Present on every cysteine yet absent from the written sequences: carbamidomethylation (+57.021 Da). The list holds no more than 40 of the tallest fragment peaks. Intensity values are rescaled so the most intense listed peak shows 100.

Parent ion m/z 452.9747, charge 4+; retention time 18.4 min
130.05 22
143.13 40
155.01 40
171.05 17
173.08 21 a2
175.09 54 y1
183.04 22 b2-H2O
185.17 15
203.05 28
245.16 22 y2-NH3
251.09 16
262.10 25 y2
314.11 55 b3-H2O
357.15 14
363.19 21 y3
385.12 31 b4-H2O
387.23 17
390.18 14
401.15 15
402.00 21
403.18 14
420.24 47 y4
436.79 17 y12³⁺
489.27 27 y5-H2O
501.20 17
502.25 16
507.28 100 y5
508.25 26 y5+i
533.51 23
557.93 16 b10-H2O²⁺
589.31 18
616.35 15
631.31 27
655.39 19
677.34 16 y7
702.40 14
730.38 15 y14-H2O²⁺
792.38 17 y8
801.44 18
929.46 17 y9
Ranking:
* EAMAVLQHHDAVSGTSR [99%]
Calculated monoisotopic mass: 1807.8635 Da
Intensity explained: 55%
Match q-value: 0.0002

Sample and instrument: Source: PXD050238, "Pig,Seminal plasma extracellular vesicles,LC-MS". Source species: Sus scrofa domesticus. Experimental condition: strain: Yorkshire; material: seminal plasma extracellular vesicles; extract: ultracentrifugation-isolated vesicles, urea lysis, FASP trypsin digest. Proteolytic enzyme: trypsin. Mass spectrometer Orbitrap Fusion, fragmentation HCD. Fragment tolerance: 0.5 m/z.